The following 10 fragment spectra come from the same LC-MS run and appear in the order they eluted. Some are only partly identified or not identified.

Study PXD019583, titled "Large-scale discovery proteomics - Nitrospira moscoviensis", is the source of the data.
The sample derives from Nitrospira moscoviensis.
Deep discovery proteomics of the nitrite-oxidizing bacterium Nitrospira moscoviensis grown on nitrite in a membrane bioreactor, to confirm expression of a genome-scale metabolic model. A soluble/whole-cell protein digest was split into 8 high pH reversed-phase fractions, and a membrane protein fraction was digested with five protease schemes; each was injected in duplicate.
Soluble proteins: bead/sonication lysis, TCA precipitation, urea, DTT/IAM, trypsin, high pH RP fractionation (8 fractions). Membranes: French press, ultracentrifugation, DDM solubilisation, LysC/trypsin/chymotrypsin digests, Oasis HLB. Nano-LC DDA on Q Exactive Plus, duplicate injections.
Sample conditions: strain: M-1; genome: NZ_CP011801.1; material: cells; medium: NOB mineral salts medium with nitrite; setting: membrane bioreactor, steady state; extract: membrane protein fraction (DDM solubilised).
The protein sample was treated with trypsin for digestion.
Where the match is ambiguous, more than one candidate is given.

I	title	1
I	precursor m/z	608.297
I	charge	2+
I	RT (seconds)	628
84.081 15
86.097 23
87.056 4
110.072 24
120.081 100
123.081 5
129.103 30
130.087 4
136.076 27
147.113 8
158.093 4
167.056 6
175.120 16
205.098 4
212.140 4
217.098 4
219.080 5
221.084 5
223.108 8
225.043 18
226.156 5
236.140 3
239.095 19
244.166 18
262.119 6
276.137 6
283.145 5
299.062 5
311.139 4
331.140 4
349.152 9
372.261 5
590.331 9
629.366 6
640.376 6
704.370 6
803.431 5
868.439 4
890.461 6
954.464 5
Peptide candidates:
  GGFSYNAM[Oxidation]KPK - 99%
Interpreted peaks: 147.113 is y1 | 244.166 is y2 | 372.261 is y3 | 590.331 is y5 | 704.370 is y6 | 954.464 is y8 | 262.119 is b3 | 349.152 is b4 | 129.103 is y1-18 | 130.087 is y1-17 | 226.156 is y2-18 | 640.376 is y6-64 | 331.140 is b4-18 | 87.056 is a2 | 205.098 is int GF | 219.080 is int AM[Oxidation] | 276.137 is int M[Oxidation]K | 84.081 is K-17 immonium | 120.081 is F immonium | 136.076 is Y immonium

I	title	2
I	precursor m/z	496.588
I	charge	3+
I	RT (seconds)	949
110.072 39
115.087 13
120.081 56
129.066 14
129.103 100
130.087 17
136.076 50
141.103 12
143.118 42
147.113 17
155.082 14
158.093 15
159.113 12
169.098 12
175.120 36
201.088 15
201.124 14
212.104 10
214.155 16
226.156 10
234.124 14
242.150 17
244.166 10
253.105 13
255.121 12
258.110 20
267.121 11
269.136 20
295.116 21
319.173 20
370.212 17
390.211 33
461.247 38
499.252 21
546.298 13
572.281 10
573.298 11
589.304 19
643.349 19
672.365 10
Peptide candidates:
  [Carbamidomethyl]-LAQELSAEQAAGSR - 75%
Interpreted peaks: 175.120 is y1 | 319.173 is y3 | 390.211 is y4 | 461.247 is y5 | 589.304 is y6 | 242.150 is b2 | 370.212 is b3 | 499.252 is b4 | 158.093 is y1-17 | 572.281 is y6-17 | 143.118 is a1 | 214.155 is a2

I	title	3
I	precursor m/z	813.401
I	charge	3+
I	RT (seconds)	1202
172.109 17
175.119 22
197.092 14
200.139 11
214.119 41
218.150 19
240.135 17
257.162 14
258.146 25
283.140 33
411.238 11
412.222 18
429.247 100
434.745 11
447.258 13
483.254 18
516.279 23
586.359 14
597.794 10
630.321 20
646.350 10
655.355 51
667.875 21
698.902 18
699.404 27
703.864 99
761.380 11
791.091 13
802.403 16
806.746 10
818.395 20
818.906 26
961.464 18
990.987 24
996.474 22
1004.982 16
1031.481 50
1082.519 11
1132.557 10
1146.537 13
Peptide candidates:
  VNLDYRFVGARN[Deamidated]NDTANSPGQK picked at isotope +1 - 85%
Interpreted peaks: 429.247 is y4 | 516.279 is y5 | 630.321 is y6 | 802.403 is y8 | 1031.481 is y10 | 214.119 is b2 | 646.350 is b11^2+ | 703.864 is b12^2+ | 818.395 is b14^2+ | 961.464 is b17^2+ | 1004.982 is b18^2+ | 257.162 is y2-18 | 258.146 is y2-17 | 411.238 is y4-18 | 412.222 is y4-17 | 197.092 is b2-17 | 996.474 is b18-17^2+ | 283.140 is int PGQ

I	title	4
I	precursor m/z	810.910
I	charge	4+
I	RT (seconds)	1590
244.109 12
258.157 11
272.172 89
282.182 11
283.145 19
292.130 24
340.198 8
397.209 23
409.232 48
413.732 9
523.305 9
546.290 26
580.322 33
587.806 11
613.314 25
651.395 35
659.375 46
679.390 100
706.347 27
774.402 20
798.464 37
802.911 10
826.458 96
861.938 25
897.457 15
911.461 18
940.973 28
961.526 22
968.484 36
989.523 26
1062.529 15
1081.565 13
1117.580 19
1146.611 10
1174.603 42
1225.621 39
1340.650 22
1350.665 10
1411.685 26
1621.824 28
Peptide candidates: no peptide assigned

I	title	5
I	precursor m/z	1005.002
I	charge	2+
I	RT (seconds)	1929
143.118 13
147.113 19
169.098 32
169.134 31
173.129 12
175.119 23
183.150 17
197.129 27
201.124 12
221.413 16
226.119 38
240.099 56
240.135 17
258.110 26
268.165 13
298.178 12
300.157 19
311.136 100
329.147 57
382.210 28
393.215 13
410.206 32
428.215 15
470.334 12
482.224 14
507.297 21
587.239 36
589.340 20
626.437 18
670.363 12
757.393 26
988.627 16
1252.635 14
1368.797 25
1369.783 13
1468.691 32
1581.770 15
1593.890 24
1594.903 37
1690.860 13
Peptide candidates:
  EQAVISEID[Dehydrated]GEVSYGGFVK - 65%
  EQAVISEIDGE[Dehydrated]VSYGGFVK - 20%
Interpreted peaks (first sequence): 147.113 is y1 | 507.297 is y5 | 670.363 is y6 | 757.393 is y7 | 1252.635 is y12 | 1468.691 is y14 | 1581.770 is y15 | 258.110 is b2 | 329.147 is b3 | 428.215 is b4 | 240.099 is b2-18 | 311.136 is b3-18 | 410.206 is b4-18 | 173.129 is int IS-28 | 201.124 is int IS

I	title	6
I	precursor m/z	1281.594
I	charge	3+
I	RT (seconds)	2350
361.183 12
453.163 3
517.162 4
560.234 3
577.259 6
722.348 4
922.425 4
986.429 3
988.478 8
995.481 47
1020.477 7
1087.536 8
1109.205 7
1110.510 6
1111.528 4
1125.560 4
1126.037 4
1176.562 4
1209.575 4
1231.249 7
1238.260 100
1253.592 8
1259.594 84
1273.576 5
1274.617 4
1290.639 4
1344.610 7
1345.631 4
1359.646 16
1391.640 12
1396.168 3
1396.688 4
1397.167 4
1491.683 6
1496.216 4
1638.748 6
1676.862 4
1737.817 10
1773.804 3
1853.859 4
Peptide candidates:
  QM[Oxidation]EEIRAEQMASATAGLR[Deamidated]DVFFAYDSFAISEEGR - 25%
  QMEEIRAEQ[Deamidated]M[Oxidation]ASATAGLRDVFFAYDSFAISEEGR - 5%
Interpreted peaks (first sequence): 361.183 is y3 | 577.259 is y5 | 995.481 is y9 | 1110.510 is y10 | 1273.576 is y11 | 1344.610 is y12 | 1638.748 is y14 | 1737.817 is y15 | 1126.037 is y20^2+ | 1176.562 is b21^2+ | 560.234 is y5-17 | 517.162 is b4-17 | 986.429 is b8-17

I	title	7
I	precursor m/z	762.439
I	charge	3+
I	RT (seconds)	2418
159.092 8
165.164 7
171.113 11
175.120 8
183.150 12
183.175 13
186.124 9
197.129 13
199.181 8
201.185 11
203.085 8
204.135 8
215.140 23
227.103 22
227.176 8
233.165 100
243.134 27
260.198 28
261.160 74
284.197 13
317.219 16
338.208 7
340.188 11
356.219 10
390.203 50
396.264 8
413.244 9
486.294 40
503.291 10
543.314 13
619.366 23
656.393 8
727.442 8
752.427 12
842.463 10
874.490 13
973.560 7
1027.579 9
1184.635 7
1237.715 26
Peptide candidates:
  FLEILGIFDPLK[Carbamidomethyl]DAGLPELK - 40%
Interpreted peaks: 260.198 is y2 | 486.294 is y4 | 656.393 is y6 | 727.442 is y7 | 842.463 is y8 | 1027.579 is y9 | 1237.715 is y11 | 619.366 is y11^2+ | 261.160 is b2 | 390.203 is b3 | 503.291 is b4 | 233.165 is a2 | 171.113 is int LG | 199.181 is int IL-28 | 215.140 is int LE-28 | 227.103 is int PE | 227.176 is int IL | 243.134 is int LE | 284.197 is int ILG | 338.208 is int LEI-18 | 340.188 is int LPE | 356.219 is int LEI | 396.264 is int PLK[Carbamidomethyl]

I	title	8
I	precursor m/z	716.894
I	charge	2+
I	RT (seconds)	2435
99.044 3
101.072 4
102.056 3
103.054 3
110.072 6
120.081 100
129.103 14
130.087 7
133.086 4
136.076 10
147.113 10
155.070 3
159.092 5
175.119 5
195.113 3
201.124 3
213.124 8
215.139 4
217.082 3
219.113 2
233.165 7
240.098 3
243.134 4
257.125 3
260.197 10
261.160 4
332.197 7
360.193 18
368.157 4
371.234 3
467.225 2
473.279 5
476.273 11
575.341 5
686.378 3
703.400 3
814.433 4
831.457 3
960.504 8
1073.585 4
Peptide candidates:
  [Formyl]-IAFLEQQVSELK - 90%
Interpreted peaks: 147.113 is y1 | 260.197 is y2 | 476.273 is y4 | 575.341 is y5 | 703.400 is y6 | 831.457 is y7 | 960.504 is y8 | 1073.585 is y9 | 213.124 is b2 | 360.193 is b3 | 473.279 is b4 | 129.103 is y1-18 | 130.087 is y1-17 | 686.378 is y6-17 | 814.433 is y7-17 | 195.113 is b2-18 | 332.197 is a3 | 215.139 is int LE-28 | 217.082 is int SE | 219.113 is int AF | 233.165 is int FL-28 | 243.134 is int LE | 257.125 is int QQ | 261.160 is int FL | 101.072 is Q immonium | 102.056 is E immonium | 120.081 is F immonium

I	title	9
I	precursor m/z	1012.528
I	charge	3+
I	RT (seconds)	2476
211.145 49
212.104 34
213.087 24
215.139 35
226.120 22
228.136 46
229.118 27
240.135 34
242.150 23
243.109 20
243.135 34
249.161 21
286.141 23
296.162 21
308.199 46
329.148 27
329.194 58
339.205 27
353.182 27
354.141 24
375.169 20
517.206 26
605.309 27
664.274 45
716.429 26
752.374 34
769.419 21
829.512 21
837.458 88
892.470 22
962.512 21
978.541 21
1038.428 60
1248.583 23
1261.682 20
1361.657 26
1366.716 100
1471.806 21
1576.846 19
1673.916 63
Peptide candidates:
  TDHYFPNYPLLPPLPGSFLLFFEPGR picked at isotope +1 - 90%
Interpreted peaks: 329.194 is y3 | 605.309 is y5 | 752.374 is y6 | 978.541 is y8 | 1366.716 is y12 | 1576.846 is y14 | 1673.916 is y15 | 837.458 is y15^2+ | 354.141 is b3 | 517.206 is b4 | 664.274 is b5 | 1038.428 is b8 | 1248.583 is b10 | 1361.657 is b11 | 211.145 is int PL | 212.104 is int PN | 308.199 is int LPP | 375.169 is int PNY

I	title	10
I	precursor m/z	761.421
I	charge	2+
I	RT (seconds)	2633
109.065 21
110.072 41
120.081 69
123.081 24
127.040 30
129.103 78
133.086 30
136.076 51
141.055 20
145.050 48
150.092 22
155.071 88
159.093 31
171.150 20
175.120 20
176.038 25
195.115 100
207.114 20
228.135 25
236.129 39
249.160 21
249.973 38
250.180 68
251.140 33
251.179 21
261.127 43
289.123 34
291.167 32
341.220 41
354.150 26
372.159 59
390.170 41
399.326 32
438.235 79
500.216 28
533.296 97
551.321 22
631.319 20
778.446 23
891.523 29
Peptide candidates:
  [Formyl]-M[Oxidation]LTQLLNLIFGSK - 90%
Interpreted peaks: 291.167 is y3 | 438.235 is y4 | 551.321 is y5 | 778.446 is y7 | 891.523 is y8 | 176.038 is b1 | 289.123 is b2 | 390.170 is b3 | 631.319 is b5 | 129.103 is y1-18 | 372.159 is b3-18 | 500.216 is b4-18 | 261.127 is a2 | 341.220 is int LLN | 120.081 is F immonium